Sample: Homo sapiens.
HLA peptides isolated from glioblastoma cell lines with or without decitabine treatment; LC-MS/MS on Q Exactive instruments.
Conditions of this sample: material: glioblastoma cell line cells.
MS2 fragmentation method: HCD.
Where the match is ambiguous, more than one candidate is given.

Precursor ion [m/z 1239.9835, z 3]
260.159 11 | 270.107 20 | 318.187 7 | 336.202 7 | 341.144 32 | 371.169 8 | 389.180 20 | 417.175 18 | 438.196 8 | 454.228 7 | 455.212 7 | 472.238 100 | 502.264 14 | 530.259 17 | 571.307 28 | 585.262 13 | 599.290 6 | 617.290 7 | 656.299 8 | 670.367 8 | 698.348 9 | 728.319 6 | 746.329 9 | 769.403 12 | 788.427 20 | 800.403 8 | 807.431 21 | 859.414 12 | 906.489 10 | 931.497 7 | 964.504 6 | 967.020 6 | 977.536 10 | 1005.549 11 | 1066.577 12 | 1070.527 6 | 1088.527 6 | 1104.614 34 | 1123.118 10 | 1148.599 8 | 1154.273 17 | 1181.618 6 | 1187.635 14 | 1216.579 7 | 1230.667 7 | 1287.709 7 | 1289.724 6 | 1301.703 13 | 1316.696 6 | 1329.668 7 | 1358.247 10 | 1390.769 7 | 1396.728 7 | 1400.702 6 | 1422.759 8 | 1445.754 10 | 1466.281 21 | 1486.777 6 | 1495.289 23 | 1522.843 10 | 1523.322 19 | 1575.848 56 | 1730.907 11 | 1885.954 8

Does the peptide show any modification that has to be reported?
No, none to report.

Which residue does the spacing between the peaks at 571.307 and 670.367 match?
The gap amounts to 99.060; the matching residue is valine (V) at residue mass 99.068.

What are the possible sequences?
{"ASVPDGFLSELTQQLAQATGKPPQYIAVHVVPDQL": "99%"}

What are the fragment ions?
mz,ion
260.16,y2+
472.24,y4+
571.31,y5+
670.37,y6+
807.43,y7+
906.49,y8+
977.54,y9+
1575.85,y14+
788.43,y14++
931.50,y17++
967.02,y18++
1066.58,y20++
1123.12,y21++
1301.70,y24++
1358.25,y25++
1422.76,y26++
1466.28,y27++
1522.84,y28++
1730.91,y32++
1154.27,y32+++
454.23,y4-H2O+
455.21,y4-NH3+
656.30,b7-H2O+
270.11,int(PDG)
336.20,int(VHV)
341.14,int(PDQ)
389.18,int(PQY)
417.18,int(PDGF)
502.26,int(PQYI)
530.26,int(PDGFL)
617.29,int(PDGFLS)